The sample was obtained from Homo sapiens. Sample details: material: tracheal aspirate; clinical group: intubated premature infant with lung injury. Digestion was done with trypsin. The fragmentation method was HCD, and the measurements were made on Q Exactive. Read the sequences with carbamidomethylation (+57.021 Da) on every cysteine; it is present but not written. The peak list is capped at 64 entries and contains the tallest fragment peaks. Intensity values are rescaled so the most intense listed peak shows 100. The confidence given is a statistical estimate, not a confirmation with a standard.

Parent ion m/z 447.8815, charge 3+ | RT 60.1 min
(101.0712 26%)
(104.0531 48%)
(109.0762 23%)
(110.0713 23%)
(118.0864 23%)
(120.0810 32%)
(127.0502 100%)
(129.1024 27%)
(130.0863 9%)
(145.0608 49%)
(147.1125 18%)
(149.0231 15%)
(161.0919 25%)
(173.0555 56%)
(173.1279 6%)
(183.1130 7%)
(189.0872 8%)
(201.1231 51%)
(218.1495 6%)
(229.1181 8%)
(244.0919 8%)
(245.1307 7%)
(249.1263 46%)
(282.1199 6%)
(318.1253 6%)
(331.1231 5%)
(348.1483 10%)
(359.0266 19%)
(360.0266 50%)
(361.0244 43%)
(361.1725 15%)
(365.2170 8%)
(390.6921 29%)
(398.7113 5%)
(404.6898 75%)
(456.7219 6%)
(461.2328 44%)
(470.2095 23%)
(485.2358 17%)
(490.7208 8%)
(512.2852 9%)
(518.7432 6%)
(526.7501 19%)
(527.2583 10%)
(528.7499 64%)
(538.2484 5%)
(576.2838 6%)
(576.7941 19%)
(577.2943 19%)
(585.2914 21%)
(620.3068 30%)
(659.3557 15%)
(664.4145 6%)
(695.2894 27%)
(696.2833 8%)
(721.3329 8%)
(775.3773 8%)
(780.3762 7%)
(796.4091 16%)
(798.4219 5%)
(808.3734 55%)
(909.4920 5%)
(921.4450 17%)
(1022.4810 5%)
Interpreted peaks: 118.0864 y1 +V, 249.1263 y2 +M, 775.3773 y6, 456.7219 y7++ +H, 485.2358 y8++ +G, 528.7499 y9++ +S, 585.2914 y10++ +L, 173.0555 b2 +GD, 490.7208 b9++, 576.2838 y10-H2O++, 538.2484 b10-H2O++, 145.0608 a2, 282.1199 SGH internal, 527.2583 FEHL internal, 104.0531 M immonium, 110.0713 H immonium, 120.0810 F immonium
Possible identities:
1. GDLSGHFEHLMV (confidence 0.99)
Molecular formula: C59H88N16O18S; Calculated monoisotopic mass: 1340.6183 Da; Share of listed intensity explained: 31%; Backbone bonds with an ion: 8 of 11; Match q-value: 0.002; Protein: Annexin A3 (ANXA3, P12429); Protein positions: 74-85; Precursor neutral mass: 1340.623 Da